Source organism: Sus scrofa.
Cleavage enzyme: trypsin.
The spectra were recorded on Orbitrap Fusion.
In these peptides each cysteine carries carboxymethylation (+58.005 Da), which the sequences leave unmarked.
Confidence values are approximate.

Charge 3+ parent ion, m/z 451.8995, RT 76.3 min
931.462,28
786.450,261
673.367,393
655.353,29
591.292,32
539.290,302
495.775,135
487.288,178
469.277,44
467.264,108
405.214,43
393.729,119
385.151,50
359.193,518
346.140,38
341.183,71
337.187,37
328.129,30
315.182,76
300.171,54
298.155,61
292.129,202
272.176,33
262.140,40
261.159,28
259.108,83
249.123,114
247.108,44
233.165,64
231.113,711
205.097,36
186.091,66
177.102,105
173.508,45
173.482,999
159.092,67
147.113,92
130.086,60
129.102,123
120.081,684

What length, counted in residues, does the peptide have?
It has 11 residues.

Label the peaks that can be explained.
120.08  immonium F
129.10  y1-H2O
130.09  y1-NH3
147.11  y1
159.09  immonium W
177.10  internal-GF-CO
205.10  internal-GF
233.17  internal-FL-CO
249.12  a2
259.11  b2-H2O
261.16  internal-FL
262.14  y2
272.18  internal-LW-CO
292.13  internal-FSG
300.17  internal-LW
315.18  internal-WK
337.19  y5²⁺
341.18  y3-H2O
346.14  b3-H2O
359.19  y3
393.73  y6²⁺
405.21  internal-SGFL
467.26  y7²⁺
469.28  y4-H2O
487.29  y4
495.78  y8²⁺
539.29  y9²⁺
655.35  y5-H2O
673.37  y5
786.45  y6

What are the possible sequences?
EFSGFLWKPDK 99%

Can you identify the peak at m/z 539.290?
The identity of the m/z 539.290 peak is y9²⁺: the last 9 residues (SGFLWKPDK), charge 2+.

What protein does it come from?
Secretoglobin family 1D member 1 (SCGB1D1, A0A8D1PRN8), residues 30 to 40; it is shared, with other genes numbering 3.